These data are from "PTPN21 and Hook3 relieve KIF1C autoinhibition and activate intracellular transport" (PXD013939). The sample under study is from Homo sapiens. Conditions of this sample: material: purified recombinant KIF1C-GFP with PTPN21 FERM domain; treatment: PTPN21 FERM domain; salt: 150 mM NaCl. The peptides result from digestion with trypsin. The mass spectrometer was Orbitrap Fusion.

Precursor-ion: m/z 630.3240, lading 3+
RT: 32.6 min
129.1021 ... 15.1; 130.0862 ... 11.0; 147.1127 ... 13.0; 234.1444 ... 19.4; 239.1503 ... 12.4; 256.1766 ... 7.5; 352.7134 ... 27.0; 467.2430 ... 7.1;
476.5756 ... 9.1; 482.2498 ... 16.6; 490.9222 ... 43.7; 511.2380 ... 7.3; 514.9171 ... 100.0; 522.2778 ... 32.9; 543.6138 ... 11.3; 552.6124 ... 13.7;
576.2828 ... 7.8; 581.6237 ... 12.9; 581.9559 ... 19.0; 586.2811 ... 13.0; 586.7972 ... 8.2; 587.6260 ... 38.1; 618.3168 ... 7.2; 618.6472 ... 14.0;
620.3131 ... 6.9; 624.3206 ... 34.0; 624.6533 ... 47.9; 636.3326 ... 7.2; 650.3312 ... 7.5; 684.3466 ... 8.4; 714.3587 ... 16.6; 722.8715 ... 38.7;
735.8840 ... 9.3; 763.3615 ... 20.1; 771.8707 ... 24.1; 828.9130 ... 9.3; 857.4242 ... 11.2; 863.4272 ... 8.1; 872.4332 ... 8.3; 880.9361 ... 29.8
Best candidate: no peptide assigned
Neutral mass: 1887.950 Da